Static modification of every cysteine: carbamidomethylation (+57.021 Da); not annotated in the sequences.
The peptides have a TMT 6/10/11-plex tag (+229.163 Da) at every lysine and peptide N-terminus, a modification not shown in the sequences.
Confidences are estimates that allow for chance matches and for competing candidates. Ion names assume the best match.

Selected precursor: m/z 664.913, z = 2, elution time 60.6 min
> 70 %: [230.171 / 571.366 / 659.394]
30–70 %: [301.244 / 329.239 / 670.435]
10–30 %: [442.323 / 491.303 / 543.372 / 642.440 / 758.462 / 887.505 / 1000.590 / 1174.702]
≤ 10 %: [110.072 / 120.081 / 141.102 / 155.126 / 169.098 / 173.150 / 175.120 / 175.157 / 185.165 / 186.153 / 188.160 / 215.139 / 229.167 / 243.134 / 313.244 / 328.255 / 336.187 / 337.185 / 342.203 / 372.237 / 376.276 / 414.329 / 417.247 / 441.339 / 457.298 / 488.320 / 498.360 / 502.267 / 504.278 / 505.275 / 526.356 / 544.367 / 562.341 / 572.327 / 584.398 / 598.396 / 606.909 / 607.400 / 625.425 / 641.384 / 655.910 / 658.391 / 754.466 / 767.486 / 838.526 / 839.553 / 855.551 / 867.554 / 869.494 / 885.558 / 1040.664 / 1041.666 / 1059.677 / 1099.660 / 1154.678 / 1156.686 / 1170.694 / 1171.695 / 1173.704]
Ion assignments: internal PA-CO (141.102), internal PA (169.098), internal IE-CO (215.139), cleaved tag (230.171), internal IE (243.134), a_1 (301.244), b_1 (329.239), internal IEV (342.203), a_2 (414.329), b_2 (442.323), y_2 (491.303), internal PAK (526.356), a_3 (543.372), y_3 (562.341), b_3 (571.366), b_7²⁺ (598.396), internal VPAK (625.425), y_4-H2O (641.384), a_4 (642.440), p-H2O²⁺ (655.910), y_4 (659.394), b_4 (670.435), y_5 (758.462), b_5 (767.486), b_6 (838.526), y_6-H2O (869.494), y_6 (887.505), y_7 (1000.590)
Interpretation: VIEVPAKD (0.99)
PTMs: only the fixed ones; Elemental formula: C55[13C]8H107N11[15N]2O17; Theoretical neutral mass: 1327.8117 Da; Cleavages seen: 7 of 7; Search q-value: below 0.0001; Taxon: Drosophila melanogaster

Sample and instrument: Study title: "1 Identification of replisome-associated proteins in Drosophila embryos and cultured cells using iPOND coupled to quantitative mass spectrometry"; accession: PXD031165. Derived from Drosophila melanogaster. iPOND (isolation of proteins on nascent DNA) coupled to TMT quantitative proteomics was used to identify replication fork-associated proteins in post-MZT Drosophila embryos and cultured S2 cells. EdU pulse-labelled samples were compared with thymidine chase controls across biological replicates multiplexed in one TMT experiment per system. Conditions of this sample: extract: iPOND streptavidin pull-down of EdU-labelled nascent chromatin; multiplexed conditions: EdU pulse and thymidine chase replicates. Protein cleavage by trypsin. The technique used to fragment the peptides was HCD.